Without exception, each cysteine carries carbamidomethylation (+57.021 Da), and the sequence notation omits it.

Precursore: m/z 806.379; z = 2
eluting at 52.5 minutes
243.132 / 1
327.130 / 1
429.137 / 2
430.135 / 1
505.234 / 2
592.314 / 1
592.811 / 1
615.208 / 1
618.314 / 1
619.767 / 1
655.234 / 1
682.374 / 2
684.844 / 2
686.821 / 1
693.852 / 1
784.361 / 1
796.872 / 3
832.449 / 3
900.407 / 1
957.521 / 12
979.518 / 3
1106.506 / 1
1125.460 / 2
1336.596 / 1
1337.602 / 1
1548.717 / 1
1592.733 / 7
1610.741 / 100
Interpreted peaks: 979.518 y8+, 832.449 y7+, 505.234 y4+, 618.314 y5+, 327.130 b4-H2O+, 615.208 b6-H2O+
Peptide call: TGADQCFTLINTDR
Est. probability: 0.90
Lower-ranked matches: none
PTMs: only the fixed ones; Elemental formula: C66H106N20O25S; Share of listed intensity explained: 7%; Bonds covered: 4 of 13; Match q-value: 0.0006; Observed mass: 1610.743 Da; Residues whose order the peaks leave open: T1-C6, T8-L9, N11-R14

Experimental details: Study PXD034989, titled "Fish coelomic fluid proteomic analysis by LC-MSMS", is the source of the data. Digestion protease: trypsin. Measured on timsTOF Pro.